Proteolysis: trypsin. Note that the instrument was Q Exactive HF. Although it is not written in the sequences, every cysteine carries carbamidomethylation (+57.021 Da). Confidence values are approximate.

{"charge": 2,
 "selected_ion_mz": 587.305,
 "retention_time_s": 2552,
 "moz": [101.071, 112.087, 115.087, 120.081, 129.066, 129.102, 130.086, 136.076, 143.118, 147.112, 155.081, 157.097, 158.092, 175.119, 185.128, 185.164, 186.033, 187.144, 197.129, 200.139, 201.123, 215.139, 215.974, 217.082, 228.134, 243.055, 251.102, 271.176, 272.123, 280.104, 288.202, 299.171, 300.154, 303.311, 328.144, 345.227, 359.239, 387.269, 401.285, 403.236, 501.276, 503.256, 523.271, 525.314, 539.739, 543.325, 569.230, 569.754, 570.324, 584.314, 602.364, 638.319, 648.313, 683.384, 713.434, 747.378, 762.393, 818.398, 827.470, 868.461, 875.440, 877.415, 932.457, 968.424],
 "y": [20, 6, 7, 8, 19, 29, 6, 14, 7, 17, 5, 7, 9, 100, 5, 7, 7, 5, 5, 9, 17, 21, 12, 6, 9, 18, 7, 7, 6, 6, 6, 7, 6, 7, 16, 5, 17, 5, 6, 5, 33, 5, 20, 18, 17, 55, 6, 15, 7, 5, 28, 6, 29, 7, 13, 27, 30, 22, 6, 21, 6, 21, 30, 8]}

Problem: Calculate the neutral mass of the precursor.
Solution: The expression (m/z − 1.00728) × 2 evaluates to 1172.595 Da.

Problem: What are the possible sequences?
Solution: AGIGQVM[Oxidation]PQTR [almost certain]

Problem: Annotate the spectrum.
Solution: 101.07 [a2], 112.09 [R-NH3 immonium], 129.07 [b2], 158.09 [y1-NH3], 175.12 [y1], 228.13 [int(GIG)], 271.18 [a4], 299.17 [b4], 501.28 [y4], 523.27 [y9++], 584.31 [y5-CH4SO], 648.31 [y5], 683.38 [y6-CH4SO], 747.38 [y6], 868.46 [y8-CH4SO], 875.44 [y7], 932.46 [y8]